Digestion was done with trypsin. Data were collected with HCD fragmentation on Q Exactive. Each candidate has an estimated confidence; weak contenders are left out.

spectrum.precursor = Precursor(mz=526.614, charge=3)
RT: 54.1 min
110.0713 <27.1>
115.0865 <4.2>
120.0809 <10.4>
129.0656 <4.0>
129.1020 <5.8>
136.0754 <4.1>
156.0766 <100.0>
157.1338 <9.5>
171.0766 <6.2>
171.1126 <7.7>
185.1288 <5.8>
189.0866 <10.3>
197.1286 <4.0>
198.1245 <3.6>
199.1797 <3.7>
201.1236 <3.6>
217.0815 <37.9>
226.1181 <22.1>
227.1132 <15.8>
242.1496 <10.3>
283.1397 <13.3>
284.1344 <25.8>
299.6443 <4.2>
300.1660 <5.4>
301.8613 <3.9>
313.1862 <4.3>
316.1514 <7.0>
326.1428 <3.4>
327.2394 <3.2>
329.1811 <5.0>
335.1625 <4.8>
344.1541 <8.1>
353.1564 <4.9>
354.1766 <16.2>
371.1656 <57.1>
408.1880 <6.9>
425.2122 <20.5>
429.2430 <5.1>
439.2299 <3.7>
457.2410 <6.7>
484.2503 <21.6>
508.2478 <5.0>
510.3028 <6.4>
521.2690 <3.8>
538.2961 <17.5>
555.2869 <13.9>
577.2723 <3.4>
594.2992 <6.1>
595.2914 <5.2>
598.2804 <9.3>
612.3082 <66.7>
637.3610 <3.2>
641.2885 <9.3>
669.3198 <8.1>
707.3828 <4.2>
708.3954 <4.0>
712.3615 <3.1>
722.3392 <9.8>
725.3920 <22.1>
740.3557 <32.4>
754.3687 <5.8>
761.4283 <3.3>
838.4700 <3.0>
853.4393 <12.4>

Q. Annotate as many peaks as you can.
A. 156.0766 -> y1 | 227.1132 -> y2 | 284.1344 -> y3 | 371.1656 -> y4 | 484.2503 -> y5 | 555.2869 -> y6 | 612.3082 -> y7 | 725.3920 -> y8 | 838.4700 -> y9 | 217.0815 -> b2 | 316.1514 -> b3 | 598.2804 -> b6 | 669.3198 -> b7 | 740.3557 -> b8 | 853.4393 -> b9 | 353.1564 -> y4-H2O | 594.2992 -> y7-H2O | 707.3828 -> y8-H2O | 722.3392 -> b8-H2O | 189.0866 -> a2 | 712.3615 -> a8 | 129.0656 -> GA internal | 157.1338 -> AI-CO internal | 171.1126 -> LG internal | 185.1288 -> AI internal | 197.1286 -> VP internal | 198.1245 -> PQ-CO internal | 201.1236 -> IS internal | 226.1181 -> PQ internal | 242.1496 -> LGA internal | 283.1397 -> PQG internal | 313.1862 -> GAAI internal | 329.1811 -> GAIS internal | 354.1766 -> PQGA internal | 425.2122 -> PQGAA internal | 538.2961 -> PQGAAI internal | 110.0713 -> imm(H)

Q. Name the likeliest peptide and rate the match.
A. TDVPQGAAILGAISGAH, probability 99%

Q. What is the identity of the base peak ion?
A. The peak at m/z 156.0766 is y1: the last residue (H), charge 1+.

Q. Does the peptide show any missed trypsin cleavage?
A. Missed cleavages: none.

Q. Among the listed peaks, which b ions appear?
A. b2, b3, b6, b7, b8 and b9.